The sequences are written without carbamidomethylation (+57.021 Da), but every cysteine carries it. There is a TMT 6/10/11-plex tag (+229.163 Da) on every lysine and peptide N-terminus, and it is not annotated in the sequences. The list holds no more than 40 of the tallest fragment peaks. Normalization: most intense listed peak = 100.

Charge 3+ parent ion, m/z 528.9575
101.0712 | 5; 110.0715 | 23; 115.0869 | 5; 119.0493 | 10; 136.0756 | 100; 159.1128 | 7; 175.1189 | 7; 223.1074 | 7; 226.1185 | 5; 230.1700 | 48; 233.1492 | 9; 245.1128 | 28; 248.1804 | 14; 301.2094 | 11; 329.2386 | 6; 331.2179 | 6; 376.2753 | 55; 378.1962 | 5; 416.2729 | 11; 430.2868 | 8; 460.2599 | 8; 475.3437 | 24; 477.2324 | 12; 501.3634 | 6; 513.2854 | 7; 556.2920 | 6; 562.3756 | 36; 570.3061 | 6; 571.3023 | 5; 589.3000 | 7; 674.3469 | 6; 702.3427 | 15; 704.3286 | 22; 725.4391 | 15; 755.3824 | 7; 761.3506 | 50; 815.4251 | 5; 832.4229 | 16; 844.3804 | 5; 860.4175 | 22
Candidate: TEEDGVYSVK
ID confidence: 99%
Mods: only the fixed ones | Elemental formula: C64[13C]8H115N13[15N]2O24 | Mass error: +3.7 ppm | Intensity explained: 63% | Bond coverage: 9 of 9 | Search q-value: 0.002 | Measured neutral mass: 1583.851 Da
Peak assignments:
136.0756: imm(Y)
230.1700: cleaved tag
331.2179: b1
376.2753: y1
460.2599: b2
475.3437: y2
562.3756: y3
589.3000: b3
704.3286: b4
725.4391: y4
761.3506: b5
832.4229: a6
860.4175: b6

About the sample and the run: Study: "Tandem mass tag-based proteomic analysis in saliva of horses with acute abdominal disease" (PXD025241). Species: Equus caballus. The study asks how the salivary proteome of horses changes with acute abdominal disease, to find possible biomarkers. Saliva from diseased horses and healthy horses was labelled with TMT 6-plex and run in multiplexed sets, each containing a pooled internal standard. Sample conditions: material: saliva; mixed conditions: acute abdominal disease and healthy horses with pooled internal standard. The proteins had been digested by trypsin. What were the spectra measured on? Q Exactive Plus.